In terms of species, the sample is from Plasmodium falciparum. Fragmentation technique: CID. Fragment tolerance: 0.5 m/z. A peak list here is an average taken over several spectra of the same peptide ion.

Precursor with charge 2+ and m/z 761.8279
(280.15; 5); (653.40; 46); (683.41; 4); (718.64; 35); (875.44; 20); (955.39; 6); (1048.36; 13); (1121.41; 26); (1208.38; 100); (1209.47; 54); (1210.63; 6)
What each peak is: 875.44 b8, 1121.41 y9, 1208.38 y10, 1209.47 y10 13C
Rank 1: NSISNNNMMNNNR
ID confidence: 90%
Calculated monoisotopic mass: 1521.6413 Da; Order taken from the database: N1-I3, N5-M8, M9-R13